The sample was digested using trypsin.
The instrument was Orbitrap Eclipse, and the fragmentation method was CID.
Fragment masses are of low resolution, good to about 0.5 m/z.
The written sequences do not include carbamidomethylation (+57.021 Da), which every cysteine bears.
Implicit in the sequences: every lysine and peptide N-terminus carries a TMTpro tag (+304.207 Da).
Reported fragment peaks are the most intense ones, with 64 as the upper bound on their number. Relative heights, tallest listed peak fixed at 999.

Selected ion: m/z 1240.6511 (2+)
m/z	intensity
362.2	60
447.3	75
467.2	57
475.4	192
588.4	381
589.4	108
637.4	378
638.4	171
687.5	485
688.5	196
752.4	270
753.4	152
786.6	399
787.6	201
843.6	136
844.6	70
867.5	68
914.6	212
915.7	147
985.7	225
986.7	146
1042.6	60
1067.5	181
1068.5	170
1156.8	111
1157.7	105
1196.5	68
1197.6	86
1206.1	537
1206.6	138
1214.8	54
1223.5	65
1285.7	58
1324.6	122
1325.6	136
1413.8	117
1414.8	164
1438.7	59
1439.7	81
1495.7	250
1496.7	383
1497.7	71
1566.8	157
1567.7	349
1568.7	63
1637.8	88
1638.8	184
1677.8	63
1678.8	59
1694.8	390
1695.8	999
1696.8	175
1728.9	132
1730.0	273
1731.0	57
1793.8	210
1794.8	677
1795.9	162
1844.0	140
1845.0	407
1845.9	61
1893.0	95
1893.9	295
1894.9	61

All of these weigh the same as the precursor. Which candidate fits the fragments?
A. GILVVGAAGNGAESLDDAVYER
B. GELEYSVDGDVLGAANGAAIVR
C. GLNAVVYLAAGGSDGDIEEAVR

Answer A: GILVVGAAGNGAESLDDAVYER. b and y ion matches: 27 for A, 5 for B and 5 for C.

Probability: 99%
Labelled peaks: 362.2 -> b1; 447.3 -> a2; 467.2 -> y3; 475.4 -> b2; 588.4 -> b3; 589.4 -> b3 iso1; 637.4 -> y5; 638.4 -> y5 iso1; 687.5 -> b4; 688.5 -> b4 iso1; 752.4 -> y6; 753.4 -> y6 iso1; 786.6 -> b5; 787.6 -> b5 iso1; 843.6 -> b6; 844.6 -> b6 iso1; 867.5 -> y7; 914.6 -> b7; 915.7 -> b7 iso1; 985.7 -> b8; 986.7 -> b8 iso1; 1042.6 -> b9; 1067.5 -> y9; 1156.8 -> b10; 1196.5 -> y10; 1324.6 -> y12; 1413.8 -> b13; 1438.7 -> y13; 1495.7 -> y14; 1566.8 -> y15; 1637.8 -> y16; 1677.8 -> y17-NH3; 1678.8 -> y17-NH3 iso1; 1694.8 -> y17; 1728.9 -> b16; 1793.8 -> y18; 1844.0 -> b17; 1893.0 -> y19